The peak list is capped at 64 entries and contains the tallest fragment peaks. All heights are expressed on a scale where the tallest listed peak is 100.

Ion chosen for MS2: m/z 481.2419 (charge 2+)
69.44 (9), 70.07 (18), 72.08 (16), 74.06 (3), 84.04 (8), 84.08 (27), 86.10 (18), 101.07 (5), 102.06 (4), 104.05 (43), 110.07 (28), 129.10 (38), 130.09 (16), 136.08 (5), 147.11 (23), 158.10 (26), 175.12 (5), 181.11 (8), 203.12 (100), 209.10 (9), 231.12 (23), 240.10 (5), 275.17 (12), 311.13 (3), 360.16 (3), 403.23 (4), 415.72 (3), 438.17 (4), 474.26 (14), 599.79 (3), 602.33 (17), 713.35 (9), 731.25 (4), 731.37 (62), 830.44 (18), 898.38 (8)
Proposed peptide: MVEQAQGAK (near certain, 99%)
Formula: C39H68N12O14S; Matched intensity: 74%; Backbone bonds with an ion: 7 of 8; Precursor neutral mass: 960.469 Da; Residues the ladder does not order: G7-A8
Assignments:
72.08,V immonium
84.04,E-H2O immonium
84.08,K-NH3 immonium
101.07,Q immonium
102.06,E immonium
104.05,M immonium
129.10,y1-H2O
130.09,y1-NH3
147.11,y1
203.12,a2
231.12,b2
275.17,y3
360.16,b3
403.23,y4
415.72,y8++
474.26,y5
602.33,y6
713.35,y7-H2O
731.37,y7
830.44,y8

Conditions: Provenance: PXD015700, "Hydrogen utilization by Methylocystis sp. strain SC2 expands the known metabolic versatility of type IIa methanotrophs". The specimen is from Methylocystis hydrogenophila. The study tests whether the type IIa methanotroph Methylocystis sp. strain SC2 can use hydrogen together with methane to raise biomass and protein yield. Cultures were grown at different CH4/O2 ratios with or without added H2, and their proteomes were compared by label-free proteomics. Recorded for this sample: strain: SC2; material: cells. Digestion of the proteins employed trypsin. Mass spectrometer used: Q Exactive.